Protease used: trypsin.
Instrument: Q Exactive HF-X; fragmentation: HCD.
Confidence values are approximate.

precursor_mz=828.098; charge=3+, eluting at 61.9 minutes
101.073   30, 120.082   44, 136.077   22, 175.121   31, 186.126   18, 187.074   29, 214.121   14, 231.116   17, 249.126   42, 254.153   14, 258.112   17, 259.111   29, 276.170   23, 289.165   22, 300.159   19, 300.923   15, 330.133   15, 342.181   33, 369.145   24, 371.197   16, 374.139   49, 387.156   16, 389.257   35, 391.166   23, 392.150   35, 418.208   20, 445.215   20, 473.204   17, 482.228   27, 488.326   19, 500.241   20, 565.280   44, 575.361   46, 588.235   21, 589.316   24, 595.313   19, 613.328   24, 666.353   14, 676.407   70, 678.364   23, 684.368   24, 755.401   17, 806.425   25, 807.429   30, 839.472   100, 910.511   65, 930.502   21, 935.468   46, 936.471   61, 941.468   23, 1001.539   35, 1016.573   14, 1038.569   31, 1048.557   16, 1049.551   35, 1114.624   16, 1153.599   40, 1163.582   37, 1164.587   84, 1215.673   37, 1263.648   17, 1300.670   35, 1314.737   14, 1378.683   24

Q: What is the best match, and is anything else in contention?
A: EAGELLAAEGIQFDQAYTSVLTR - 99%

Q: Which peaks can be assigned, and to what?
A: imm. Q = 101.073, imm. F = 120.082, imm. Y = 136.077, y1 = 175.121, y3-H2O 2+ = 186.126, int(GE) = 187.074, b3 = 258.112, y2 = 276.170, int(GEL) = 300.159, b4-H2O = 369.145, int(AGEL) = 371.197, b4 = 387.156, y3 = 389.257, int(QFD) = 391.166, b5-H2O = 482.228, y4 = 488.326, b5 = 500.241, y5 = 575.361, b6-H2O = 595.313, b6 = 613.328, b7-H2O = 666.353, y6 = 676.407, b7 = 684.368, b8 = 755.401, y7 = 839.472, y8 = 910.511, b10 = 941.468, y9 = 1038.569, y10 = 1153.599, y11 = 1300.670
Likely also present: EFDVDIEQIFENR, 2+, precursor 827.40. Ions: y2 = 289.165, b3 = 392.150, y3 = 418.208, y4 = 565.280, y5 = 678.364, y6 = 806.425, y7 = 935.468, y8 = 1048.557, y9 = 1163.582